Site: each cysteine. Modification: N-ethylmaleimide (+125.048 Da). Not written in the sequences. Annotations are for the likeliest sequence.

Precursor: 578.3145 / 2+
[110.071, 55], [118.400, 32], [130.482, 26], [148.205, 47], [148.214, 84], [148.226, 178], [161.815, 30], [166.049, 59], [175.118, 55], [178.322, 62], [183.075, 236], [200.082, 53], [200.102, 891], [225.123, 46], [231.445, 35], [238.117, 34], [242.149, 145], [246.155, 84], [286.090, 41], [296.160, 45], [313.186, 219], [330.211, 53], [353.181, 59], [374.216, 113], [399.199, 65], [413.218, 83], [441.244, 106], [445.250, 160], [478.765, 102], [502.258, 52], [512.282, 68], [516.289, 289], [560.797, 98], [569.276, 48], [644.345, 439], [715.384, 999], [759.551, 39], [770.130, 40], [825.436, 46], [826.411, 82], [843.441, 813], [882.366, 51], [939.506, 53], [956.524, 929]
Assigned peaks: 175.118 y1 +R, 246.155 y2 +A, 374.216 y3 +Q, 445.250 y4 +A, 516.289 y5 +A, 644.345 y6 +Q, 715.384 y7 +A, 843.441 y8 +Q, 956.524 y9 +L, 478.765 y9(2+), 200.102 b2 +AQ, 313.186 b3 +L, 441.244 b4 +Q, 512.282 b5 +A, 826.411 y8-NH3, 939.506 y9-NH3, 183.075 b2-NH3, 296.160 b3-NH3, 242.149 int(QL), 399.199 int(QAQA)
Ranking: {"AQLQAQAAQAR": "almost certain"}
Modified residues: none
Molecular formula: C47H82N18O16
Calculated mass: 1154.6156 Da
Error: -1.0 ppm
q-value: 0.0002
Precursor neutral mass: 1154.614 Da

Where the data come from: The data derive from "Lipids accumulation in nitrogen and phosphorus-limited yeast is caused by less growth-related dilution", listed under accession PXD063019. Organisms in this study: Yarrowia lipolytica and Rhodotorula toruloides. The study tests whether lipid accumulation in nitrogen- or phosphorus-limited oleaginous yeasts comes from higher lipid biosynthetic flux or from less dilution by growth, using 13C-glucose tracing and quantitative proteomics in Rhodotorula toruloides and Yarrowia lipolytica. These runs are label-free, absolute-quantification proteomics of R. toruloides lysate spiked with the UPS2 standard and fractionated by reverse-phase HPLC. Sample details: strain: IFO0880; material: cells; method: label-free data-dependent acquisition, Orbitrap Fusion Lumos. The protease used was trypsin. Fragmentation | HCD.